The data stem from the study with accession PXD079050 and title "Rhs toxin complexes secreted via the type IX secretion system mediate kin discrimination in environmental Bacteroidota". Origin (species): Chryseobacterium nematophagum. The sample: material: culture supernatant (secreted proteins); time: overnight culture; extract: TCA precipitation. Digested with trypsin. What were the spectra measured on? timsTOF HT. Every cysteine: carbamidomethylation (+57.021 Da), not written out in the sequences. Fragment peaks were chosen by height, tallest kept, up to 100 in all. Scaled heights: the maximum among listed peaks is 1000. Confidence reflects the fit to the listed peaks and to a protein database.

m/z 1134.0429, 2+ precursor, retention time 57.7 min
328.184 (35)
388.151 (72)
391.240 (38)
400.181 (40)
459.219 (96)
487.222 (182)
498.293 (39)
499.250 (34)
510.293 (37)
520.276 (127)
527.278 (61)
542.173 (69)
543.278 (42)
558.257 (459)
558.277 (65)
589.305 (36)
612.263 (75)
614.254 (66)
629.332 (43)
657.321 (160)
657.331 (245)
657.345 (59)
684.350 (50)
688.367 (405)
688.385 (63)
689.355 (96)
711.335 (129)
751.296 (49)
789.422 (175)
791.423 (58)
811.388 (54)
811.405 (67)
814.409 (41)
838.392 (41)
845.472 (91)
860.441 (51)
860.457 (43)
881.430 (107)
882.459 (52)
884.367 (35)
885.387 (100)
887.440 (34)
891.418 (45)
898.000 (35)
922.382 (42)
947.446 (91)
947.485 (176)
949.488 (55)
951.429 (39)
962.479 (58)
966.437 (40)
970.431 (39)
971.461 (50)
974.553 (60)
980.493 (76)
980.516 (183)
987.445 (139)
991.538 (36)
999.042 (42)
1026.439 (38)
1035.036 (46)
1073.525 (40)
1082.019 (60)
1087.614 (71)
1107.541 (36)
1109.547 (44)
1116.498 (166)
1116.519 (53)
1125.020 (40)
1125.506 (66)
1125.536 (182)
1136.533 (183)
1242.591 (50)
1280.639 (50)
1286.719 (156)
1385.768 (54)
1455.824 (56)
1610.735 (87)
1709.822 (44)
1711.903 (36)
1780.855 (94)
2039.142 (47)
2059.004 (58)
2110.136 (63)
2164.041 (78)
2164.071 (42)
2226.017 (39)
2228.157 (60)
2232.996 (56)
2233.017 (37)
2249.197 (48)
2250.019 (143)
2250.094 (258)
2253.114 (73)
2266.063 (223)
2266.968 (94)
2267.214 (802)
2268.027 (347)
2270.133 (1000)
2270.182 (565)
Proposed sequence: (-17.03)-QEFVAVNDTFGESATPAELMK, probability 0.99
Precursor error: +11.0 ppm
Share of listed intensity explained: 26%
Cleavages seen: 11 of 20
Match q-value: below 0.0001
Precursor neutral mass: 2266.071 Da
Order not fixed by the main ion series: Q1-F3, N7-T9, F10-E12, P16-A17, L19-K21
Peak labels: 558.257 [b(5)], 688.367 [y(6)], 487.222 [b(4)], 947.485 [y(9)], 789.422 [y(7)], 1116.498 [b(10)-18], 657.321 [b(6)], 987.445 [b(9)], 520.276 [y(4)], 1780.855 [y(17)], 1610.735 [y(15)], 388.151 [b(3)], 1125.506 [parent-17(2+)], 558.277 [y(11)-18(2+)], 1116.519 [y(11)-17], 1280.639 [y(12)], 1709.822 [y(16)], 629.332 [a(6)], 860.457 [y(8)], 1125.020 [parent-18(2+)], 400.181 [int(AVND)], 970.431 [b(9)-17], 391.240 [y(3)]